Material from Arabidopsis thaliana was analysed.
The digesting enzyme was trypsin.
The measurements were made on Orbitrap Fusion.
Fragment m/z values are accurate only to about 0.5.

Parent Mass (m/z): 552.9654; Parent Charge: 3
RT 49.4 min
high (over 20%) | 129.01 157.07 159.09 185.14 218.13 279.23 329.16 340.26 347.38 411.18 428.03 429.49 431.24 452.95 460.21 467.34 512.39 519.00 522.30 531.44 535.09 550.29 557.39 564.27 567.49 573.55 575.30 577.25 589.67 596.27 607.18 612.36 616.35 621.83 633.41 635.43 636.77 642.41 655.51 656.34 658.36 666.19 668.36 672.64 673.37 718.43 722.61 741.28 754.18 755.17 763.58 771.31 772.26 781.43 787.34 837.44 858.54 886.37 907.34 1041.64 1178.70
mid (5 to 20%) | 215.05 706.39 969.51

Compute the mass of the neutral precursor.
The expression (m/z − 1.00728) × 3 evaluates to 1655.874 Da.

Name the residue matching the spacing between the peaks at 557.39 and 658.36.
Delta = 100.97; match: threonine (T) (residue mass 101.05).

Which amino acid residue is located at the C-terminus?
Lysine, K.

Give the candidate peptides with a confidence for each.
MSLFHGNVLTPLEAK
Certainty: 99%
Also possible: none

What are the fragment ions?
218.13: y2 +AK | 460.21: y4 +LE | 557.39: y5 +P | 279.23: y5^2 | 658.36: y6 +T | 771.31: y7 +L | 1041.64: y10 +GNV | 1178.70: y11 +H | 589.67: y11^2 | 763.58: y14^2 +SLF | 616.35: b5 | 673.37: b6 +G | 787.34: b7 +N | 886.37: b8 +V | 129.01: y1-18 | 329.16: y3-18 | 512.39: y10-18^2

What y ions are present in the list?
y2, y4, y5, y6, y7, y10, y11 and y14.

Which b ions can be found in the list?
b5, b6, b7 and b8.

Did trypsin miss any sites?
No site was missed.